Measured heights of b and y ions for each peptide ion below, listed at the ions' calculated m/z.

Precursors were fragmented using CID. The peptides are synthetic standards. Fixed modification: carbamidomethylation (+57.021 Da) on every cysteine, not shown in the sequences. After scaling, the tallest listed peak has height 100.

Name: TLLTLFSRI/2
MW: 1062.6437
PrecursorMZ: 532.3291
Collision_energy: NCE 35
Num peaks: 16
215.139 16 b2
288.203 8 y2
328.223 10 b3
375.235 13 y3
425.263 11 y7(2+)
429.271 12 b4
466.782 100 b8(2+)
481.805 6 y8(2+)
522.303 45 y4
542.355 10 b5
635.388 18 y5
689.423 7 b6
736.435 29 y6
776.455 4 b7
849.519 40 y7
932.556 25 b8

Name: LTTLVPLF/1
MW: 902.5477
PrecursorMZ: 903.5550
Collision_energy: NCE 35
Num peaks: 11
279.170 1 y2
316.187 2 b3
376.223 62 y3
429.271 9 b4
475.292 7 y4
528.339 100 b5
588.376 2 y5
625.392 2 b6
689.423 1 y6
738.476 18 b7
790.471 1 y7

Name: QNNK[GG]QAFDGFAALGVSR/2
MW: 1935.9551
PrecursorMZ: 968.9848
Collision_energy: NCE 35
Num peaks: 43
357.152 3 b3
361.219 4 y3
410.737 1 y8(2+)
418.241 50 y4
439.248 4 y9(2+)
496.762 2 y10(2+)
530.744 1 b8(2+)
531.325 35 y5
559.255 2 b9(2+)
570.296 4 y11(2+)
599.290 6 b4
602.362 47 y6
605.814 2 y12(2+)
632.789 17 b10(2+)
668.307 4 b11(2+)
669.844 5 y13(2+)
673.399 38 y7
703.826 2 b12(2+)
727.348 5 b5
760.368 2 b13(2+)
788.879 2 b14(2+)
790.913 9 y14(2+)
798.385 5 b6
820.468 9 y8
838.413 7 b15(2+)
847.934 16 y15(2+)
877.489 100 y9
904.956 12 y16(2+)
945.454 8 b7
992.516 40 y10
1060.481 11 b8
1139.584 39 y11
1210.621 40 y12
1264.571 7 b10
1335.608 4 b11
1338.680 24 y13
1406.645 4 b12
1519.729 7 b13
1576.750 1 b14
1580.818 3 y14
1675.819 5 b15
1694.861 1 y15
1762.851 2 b16

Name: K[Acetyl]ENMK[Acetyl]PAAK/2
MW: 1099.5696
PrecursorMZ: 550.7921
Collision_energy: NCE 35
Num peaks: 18
218.150 6 y2
273.123 1 b4(2+)
289.187 3 y3
300.155 27 b2
386.240 100 y4
401.218 1 y7(2+)
414.198 22 b3
442.221 2 b7(2+)
465.739 1 y8(2+)
545.239 7 b4
556.345 10 y5
687.386 22 y6
715.344 52 b5
801.429 97 y7
812.397 2 b6
883.434 6 b7
930.471 7 y8
954.471 15 b8

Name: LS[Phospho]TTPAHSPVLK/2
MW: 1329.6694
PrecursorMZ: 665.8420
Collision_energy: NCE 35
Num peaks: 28
260.197 11 y2
340.708 3 y6(2+)
359.265 5 y3
382.137 3 b3
394.671 3 b7(2+)
424.753 18 y8(2+)
438.187 5 b8(2+)
456.318 18 y4
475.277 11 y9(2+)
483.185 15 b4
486.713 1 b9(2+)
525.801 41 y10(2+)
536.247 16 b10(2+)
543.350 41 y5
580.238 7 b5
592.789 6 b11(2+)
609.300 25 y11(2+)
651.275 4 b6
680.409 13 y6
751.446 4 y7
788.334 8 b7
848.499 100 y8
875.366 5 b8
949.547 9 y9
972.419 2 b9
1050.594 2 y10
1071.487 5 b10
1184.571 13 b11

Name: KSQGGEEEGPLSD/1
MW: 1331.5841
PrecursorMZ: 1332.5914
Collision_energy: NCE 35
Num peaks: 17
431.214 5 y4
458.236 1 b5
488.235 8 y5
587.278 17 b6
617.278 6 y6
716.321 32 b7
746.320 6 y7
845.364 90 b8
875.363 2 y8
902.385 39 b9
932.384 4 y9
989.406 18 y10
999.438 4 b10
1112.522 71 b11
1117.464 14 y11
1199.554 100 b12
1204.496 36 y12

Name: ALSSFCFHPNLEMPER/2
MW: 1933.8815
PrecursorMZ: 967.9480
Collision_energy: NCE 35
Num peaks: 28
401.214 8 y3
524.239 1 b9(2+)
532.255 18 y4
661.297 8 y5
666.292 2 b6
715.321 7 y11(2+)
767.844 2 b13(2+)
774.381 5 y6
788.855 6 y12(2+)
813.360 3 b7
816.371 2 b14(2+)
832.371 12 y13(2+)
875.887 26 y14(2+)
880.892 1 b15(2+)
888.424 5 y7
932.429 12 y15(2+)
950.419 81 b8
985.477 100 y8
1047.472 3 b9
1122.536 28 y9
1161.515 3 b10
1269.604 14 y10
1274.599 6 b11
1403.641 14 b12
1429.635 9 y11
1534.682 12 b13
1576.703 2 y12
1760.777 5 b15

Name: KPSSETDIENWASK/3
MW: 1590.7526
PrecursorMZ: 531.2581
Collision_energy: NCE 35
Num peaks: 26
226.155 3 b2
234.145 19 y2
303.156 6 y5(2+)
305.182 11 y3
315.658 2 b6(2+)
367.677 11 y6(2+)
373.172 20 b7(2+)
400.219 1 b4
424.219 37 y7(2+)
429.714 31 b8(2+)
481.733 8 y8(2+)
491.261 13 y4
494.235 29 b9(2+)
551.257 4 b10(2+)
605.304 53 y5
630.309 13 b6
644.296 10 b11(2+)
679.815 16 b12(2+)
723.331 19 b13(2+)
732.336 2 y13(2+)
734.347 100 y6
745.336 64 b7
847.431 10 y7
858.420 13 b8
962.458 3 y8
987.463 3 b9

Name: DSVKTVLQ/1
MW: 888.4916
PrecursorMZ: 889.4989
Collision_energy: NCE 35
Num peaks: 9
302.135 2 b3
430.230 7 b4
460.277 3 y4
531.277 17 b5
588.372 15 y5
630.346 53 b6
687.440 6 y6
743.430 100 b7
774.472 15 y7

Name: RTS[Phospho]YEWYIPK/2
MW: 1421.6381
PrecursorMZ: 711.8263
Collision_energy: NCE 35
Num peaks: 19
244.166 59 y2
258.156 7 b2
357.250 17 y3
425.154 2 b3
452.173 2 b6(2+)
520.313 8 y4
533.705 3 b7(2+)
583.252 5 y8(2+)
633.776 3 y9(2+)
638.774 2 b9(2+)
706.392 1 y5
717.260 2 b5
835.435 5 y6
903.340 9 b6
998.498 18 y7
1066.403 17 b7
1165.497 7 y8
1179.487 100 b8
1276.540 1 b9